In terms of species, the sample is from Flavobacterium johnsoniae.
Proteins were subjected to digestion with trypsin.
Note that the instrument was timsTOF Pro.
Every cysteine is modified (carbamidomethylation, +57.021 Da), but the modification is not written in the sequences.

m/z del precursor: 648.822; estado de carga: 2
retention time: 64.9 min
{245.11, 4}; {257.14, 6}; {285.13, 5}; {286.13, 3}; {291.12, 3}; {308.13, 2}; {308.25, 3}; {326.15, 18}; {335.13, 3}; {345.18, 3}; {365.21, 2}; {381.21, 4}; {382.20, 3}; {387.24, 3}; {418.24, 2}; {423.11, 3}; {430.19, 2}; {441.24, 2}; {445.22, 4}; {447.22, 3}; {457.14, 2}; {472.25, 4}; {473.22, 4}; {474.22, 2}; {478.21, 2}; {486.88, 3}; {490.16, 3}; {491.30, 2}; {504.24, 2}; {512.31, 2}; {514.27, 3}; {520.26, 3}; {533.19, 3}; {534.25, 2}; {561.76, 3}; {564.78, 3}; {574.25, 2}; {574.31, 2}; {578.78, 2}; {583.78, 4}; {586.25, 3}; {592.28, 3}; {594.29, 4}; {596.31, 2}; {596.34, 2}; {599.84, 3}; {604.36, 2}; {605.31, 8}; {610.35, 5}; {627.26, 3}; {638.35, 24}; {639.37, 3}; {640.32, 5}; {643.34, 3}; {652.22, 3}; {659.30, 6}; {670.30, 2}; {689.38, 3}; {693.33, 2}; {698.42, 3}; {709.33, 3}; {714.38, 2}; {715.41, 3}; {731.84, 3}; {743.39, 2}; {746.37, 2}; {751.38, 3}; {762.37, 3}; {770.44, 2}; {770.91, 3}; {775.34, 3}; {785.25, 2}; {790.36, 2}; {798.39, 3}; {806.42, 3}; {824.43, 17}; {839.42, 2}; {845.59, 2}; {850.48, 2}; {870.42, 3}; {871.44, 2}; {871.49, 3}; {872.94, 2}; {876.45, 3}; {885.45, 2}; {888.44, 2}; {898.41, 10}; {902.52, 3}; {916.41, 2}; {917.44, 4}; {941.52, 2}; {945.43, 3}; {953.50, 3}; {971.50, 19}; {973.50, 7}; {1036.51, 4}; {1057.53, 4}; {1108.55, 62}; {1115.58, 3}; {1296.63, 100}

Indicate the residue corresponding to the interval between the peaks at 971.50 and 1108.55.
A difference of 137.05 is observed; it matches histidine (H), residue mass 137.06.

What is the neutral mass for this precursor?
1295.629 Da, from (m/z − 1.00728) × 2.

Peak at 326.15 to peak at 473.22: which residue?
The step is 147.07; phenylalanine (F) has residue mass 147.07 and matches it.

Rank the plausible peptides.
STHFWGSLFSK
Assignment confidence: high

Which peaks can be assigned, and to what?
[(381.21, "y(3)"), (638.35, "y(6)"), (824.43, "y(7)"), (971.50, "y(8)"), (1108.55, "y(9)"), (605.31, "y(10)++"), (326.15, "b(3)"), (473.22, "b(4)"), (659.30, "b(5)"), (806.42, "y(7)-H2O"), (953.50, "y(8)-H2O"), (596.31, "y(10)-H2O++"), (308.13, "b(3)-H2O"), (898.41, "b(8)-H2O"), (640.32, "prec-NH3++"), (1296.63, "prec"), (478.21, "internal-FWGS")]

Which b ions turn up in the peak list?
b3, b4 and b5.

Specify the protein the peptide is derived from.
H+/Cl-antiporter ClcA (SAMN05444388_105118, A0A1M5NT96), residues 238 to 248 (not unique: other genes encoding it, 2).